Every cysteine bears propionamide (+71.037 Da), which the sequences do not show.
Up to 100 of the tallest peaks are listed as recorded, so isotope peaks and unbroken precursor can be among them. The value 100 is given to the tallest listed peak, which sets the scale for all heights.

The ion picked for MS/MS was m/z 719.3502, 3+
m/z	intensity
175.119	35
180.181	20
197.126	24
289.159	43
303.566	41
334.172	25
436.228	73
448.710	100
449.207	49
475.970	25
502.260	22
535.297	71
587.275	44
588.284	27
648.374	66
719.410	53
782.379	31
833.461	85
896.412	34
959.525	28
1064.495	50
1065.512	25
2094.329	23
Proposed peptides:
* LGYFSVDPDSNQGQLVFNR	90%
Modified residues: none; Elemental formula: C96H142N26O31; Precursor error: -2.2 ppm; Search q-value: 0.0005; Species: Bos taurus; Residues the ladder does not order: L1-Y3, F4-D7, P8-Q12, G13-Q14
Labelled peaks: 175.12 is y1 | 289.16 is y2 | 334.17 is b3 | 436.23 is y3 | 535.30 is y4 | 648.37 is y5 | 782.38 is b7 | 833.46 is y7

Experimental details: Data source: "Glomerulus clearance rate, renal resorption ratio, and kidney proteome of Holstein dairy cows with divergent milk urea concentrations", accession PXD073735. Organism of origin: Bos taurus. Peptides were generated by digestion with trypsin. The mass spectrometer was Q Exactive HF.